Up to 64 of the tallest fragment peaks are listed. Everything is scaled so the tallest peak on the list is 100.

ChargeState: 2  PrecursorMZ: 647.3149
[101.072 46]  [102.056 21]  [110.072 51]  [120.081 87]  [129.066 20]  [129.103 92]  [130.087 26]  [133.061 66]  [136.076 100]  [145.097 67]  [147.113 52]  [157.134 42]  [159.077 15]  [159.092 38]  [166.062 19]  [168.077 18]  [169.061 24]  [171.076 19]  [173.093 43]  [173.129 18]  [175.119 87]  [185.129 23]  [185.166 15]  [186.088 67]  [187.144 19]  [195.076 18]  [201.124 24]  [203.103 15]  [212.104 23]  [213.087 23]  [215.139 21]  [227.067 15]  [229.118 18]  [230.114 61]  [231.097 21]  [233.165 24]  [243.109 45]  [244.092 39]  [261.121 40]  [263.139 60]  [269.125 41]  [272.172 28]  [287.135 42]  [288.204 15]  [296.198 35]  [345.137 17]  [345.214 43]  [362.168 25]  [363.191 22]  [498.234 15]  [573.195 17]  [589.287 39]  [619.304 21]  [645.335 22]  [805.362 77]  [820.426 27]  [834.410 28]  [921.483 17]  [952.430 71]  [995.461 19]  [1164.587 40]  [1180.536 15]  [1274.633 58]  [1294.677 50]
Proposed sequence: LS(+27.99)IFC(+57.02)NEVQR
Chance of being right: 80%
Other candidates: (+27.99)-LSIFC(+57.02)NEVQR, 5%
Localization is not certain.
Taxon: Sordaria macrospora
Fragment matches, assuming the first: 120.081: imm(F), 175.119: y1, 805.362: y6, 952.430: y7, 101.072: imm(Q), 201.124: a2, 645.335: y5, 102.056: imm(E), 229.118: b2, 1180.536: y9

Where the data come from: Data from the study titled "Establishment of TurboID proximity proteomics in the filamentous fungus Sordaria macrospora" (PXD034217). Source organism: Sordaria macrospora. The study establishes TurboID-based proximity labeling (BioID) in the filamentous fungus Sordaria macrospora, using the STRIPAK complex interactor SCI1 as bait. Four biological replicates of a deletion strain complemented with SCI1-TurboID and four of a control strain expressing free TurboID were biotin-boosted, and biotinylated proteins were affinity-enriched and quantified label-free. The sample: material: mycelium; medium: Sordaria Westergaard's medium with 50 nM biotin and 40 mg/L arginine; time: 4 days growth; treatment: biotin boost 10 µM, 30 min; extract: biotin affinity purification (Strep-Tactin). The protease used was trypsin. Instrument of acquisition: Q Exactive HF. Note that fragments of known charge are reported as if singly charged.